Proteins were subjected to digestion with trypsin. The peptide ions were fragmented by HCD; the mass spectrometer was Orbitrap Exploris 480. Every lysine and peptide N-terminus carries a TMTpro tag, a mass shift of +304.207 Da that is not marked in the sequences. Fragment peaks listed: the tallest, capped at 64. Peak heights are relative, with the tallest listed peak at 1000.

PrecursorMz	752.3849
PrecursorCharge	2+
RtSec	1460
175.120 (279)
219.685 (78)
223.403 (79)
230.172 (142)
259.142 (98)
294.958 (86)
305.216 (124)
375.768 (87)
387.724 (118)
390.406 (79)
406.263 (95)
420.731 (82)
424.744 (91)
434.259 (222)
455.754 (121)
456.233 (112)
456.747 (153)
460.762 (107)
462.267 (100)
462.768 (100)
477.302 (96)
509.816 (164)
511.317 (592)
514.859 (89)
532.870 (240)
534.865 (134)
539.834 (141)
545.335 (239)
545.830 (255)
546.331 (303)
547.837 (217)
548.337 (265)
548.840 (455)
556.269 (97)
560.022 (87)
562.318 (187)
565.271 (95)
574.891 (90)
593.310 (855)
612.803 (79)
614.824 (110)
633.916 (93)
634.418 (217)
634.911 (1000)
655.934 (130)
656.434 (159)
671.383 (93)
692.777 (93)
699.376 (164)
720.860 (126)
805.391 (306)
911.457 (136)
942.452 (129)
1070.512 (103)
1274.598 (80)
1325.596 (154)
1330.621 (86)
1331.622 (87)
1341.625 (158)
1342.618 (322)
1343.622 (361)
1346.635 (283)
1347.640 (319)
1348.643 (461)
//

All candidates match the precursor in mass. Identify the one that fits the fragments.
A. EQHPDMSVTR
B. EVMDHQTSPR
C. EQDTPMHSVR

Best fit: A

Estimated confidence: very strong, 99%
Fragment annotation:
y1	175.12
y4	462.27
y5	593.31
y7	805.39
y8	942.45
y9	1070.51
b1	434.26
b2	562.32
b3	699.38
b5	911.46
b5++	456.23
b7++	565.27
y2-NH3	259.14
b7-H2O++	556.27
a1	406.26
a3	671.38
whole tag	305.22